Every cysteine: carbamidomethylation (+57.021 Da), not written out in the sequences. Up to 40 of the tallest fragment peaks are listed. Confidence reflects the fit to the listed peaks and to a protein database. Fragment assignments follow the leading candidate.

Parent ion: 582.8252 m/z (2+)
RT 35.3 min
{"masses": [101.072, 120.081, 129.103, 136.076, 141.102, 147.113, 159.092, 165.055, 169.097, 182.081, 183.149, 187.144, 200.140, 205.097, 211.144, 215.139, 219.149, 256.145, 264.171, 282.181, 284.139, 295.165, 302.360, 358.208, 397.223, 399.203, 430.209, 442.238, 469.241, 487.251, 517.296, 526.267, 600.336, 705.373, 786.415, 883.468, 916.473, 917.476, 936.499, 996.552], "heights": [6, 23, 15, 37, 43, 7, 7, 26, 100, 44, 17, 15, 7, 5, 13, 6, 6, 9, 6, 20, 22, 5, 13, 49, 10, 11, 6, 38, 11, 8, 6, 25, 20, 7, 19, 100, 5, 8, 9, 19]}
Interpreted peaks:
129.10	y1-H2O
141.10	a2
147.11	y1
159.09	imm. W
169.10	b2
183.15	int(PL-CO)
211.14	int(PL)
256.15	int(PW-CO)
264.17	b3-H2O
282.18	b3
284.14	int(PW)
358.21	y3
397.22	int(LPW)
442.24	y7²⁺
469.24	y4-H2O
487.25	y4
526.27	int(PWIE)
600.34	y5
786.42	y6
883.47	y7
996.55	y8
Proposed sequence: APLPWIEPNK
Estimated confidence: confident
PTMs: none | Molecular formula: C56H85N13O14 | Calculated mass: 1163.6339 Da | Precursor mass error: +1.7 ppm | Share of listed intensity explained: 69% | Bond coverage: 7 of 9 | Stretches of unproven order: A1-P2, P8-N9

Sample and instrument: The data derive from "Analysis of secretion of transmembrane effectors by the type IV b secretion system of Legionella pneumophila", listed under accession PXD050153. The sample is from Legionella pneumophila. Peptides were produced with trypsin as the protease. Run on Q Exactive, fragmented with HCD.